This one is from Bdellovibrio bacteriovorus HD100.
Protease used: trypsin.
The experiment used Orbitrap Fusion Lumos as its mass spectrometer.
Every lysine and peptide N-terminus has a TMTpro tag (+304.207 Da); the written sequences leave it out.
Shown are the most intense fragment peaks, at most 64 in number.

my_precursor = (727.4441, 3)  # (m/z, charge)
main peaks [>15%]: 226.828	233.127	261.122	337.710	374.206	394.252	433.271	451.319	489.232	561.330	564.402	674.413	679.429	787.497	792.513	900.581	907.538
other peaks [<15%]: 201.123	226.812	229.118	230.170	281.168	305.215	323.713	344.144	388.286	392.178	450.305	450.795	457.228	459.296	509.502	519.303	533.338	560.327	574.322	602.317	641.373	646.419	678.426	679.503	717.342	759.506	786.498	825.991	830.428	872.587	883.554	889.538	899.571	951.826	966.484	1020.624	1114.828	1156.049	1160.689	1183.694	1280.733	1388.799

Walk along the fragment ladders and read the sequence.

Precursor (3+) at m/z 727.4441: neutral mass 2179.310 Da.

The y ladder begins at 19.018 (water plus a proton) and is read from the C-terminus:
y1 451.319: +432.301 = K(+304.21)
y2 564.402: +113.083 = L/I
y3 679.429: +115.027 = D
y4 792.513: +113.084 = L/I
y5 907.538: +115.025 = D
y6 1020.624: +113.086 = L/I
y7 1183.694: +163.070 = Y
y8 1280.733: +97.039 = P
From the end of the y ladder to the whole peptide (MH+): 899.58 = a gap that fits K(+304.21) + Y, after taking off the terminal +304.21 (order open)

b-ion series, N-terminus onward, starting at 1.007 (a proton):
b1 433.271: +432.264 = Q with the terminal +304.21
b2 561.330: +128.059 = Q
b3 674.413: +113.083 = L/I
b4 787.497: +113.084 = L/I
b5 900.581: +113.084 = L/I
b7 1160.689: +260.108 = a gap that fits L/I + M(+15.99), or P + Y (order open)
b9 1388.799: +228.110 = a gap that fits D + L/I, or E + V, or M + P (order open)

The assignment is QQLILPYLDIDIK, and calculation gives its mass as 2179.311 Da. The mass differences alone cannot distinguish L from I.

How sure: 0.99
Matched peaks:
  201.12 internal-LD-CO
  229.12 internal-LD
  233.13 internal-PY-CO
  261.12 internal-PY
  305.22 tag ion
  344.14 internal-DID
  374.21 internal-LPY
  392.18 internal-YLD
  433.27 b1
  451.32 y1
  457.23 internal-LDID
  489.23 internal-PYLD
  533.34 a2
  561.33 b2
  564.40 y2
  602.32 internal-PYLDI
  646.42 a3
  674.41 b3
  679.43 y3
  717.34 internal-PYLDID
  759.51 a4
  787.50 b4
  792.51 y4
  872.59 a5
  883.55 b5-NH3
  900.58 b5
  907.54 y5
  1020.62 y6
  1160.69 b7
  1183.69 y7
  1280.73 y8
  1388.80 b9